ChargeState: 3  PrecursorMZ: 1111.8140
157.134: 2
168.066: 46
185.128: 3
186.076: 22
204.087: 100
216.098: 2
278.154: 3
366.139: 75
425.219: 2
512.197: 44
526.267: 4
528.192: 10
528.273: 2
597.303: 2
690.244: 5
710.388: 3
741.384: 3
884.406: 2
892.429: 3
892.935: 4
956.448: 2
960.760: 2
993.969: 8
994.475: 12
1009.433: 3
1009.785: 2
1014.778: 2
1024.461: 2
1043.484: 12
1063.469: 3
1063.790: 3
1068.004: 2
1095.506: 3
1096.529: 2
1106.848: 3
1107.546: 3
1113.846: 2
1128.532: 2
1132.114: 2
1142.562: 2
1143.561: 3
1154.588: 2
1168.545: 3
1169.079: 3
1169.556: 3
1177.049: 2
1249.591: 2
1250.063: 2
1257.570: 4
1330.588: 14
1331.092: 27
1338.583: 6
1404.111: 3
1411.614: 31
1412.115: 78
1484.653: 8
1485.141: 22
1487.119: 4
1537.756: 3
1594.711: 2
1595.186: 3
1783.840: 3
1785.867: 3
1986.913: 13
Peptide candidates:
1. ALSQQNVSMDLATFMK with an N-glycan of about 1550 Da, composition not settled (90%)
Fragment annotation:
mz,ion
278.15,y2
425.22,y3
526.27,y4
597.30,y5
710.39,y6
956.45,y8
1043.48,y9
1142.56,y10
185.13,b2
528.27,b5
741.38,b7
1169.56,b11-H2O
157.13,a2
168.07,ox HexNAc-2H2O
186.08,ox HexNAc-H2O
204.09,ox HexNAc
366.14,ox HexHexNAc
512.20,ox HexHexNAcFuc
528.19,ox Hex2HexNAc
892.43,Y0++
993.97,Y1++
1095.51,Y2++
1168.55,Y2+Fuc++
1257.57,Y4++
1338.58,Y5++
1783.84,Y0
216.10,SQ internal
892.94,Y0++ M+1
994.48,Y1++ M+1
1143.56,y10 M+1

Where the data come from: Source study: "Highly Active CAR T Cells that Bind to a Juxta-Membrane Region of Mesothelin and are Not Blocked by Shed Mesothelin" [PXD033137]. Sample source (organism): Homo sapiens. The sample: extract: anti-MSLN affinity-purified shed MSLN, trypsin digest; fraction: fraction 5. The proteins were cleaved with trypsin. Spectrometer: Orbitrap Fusion.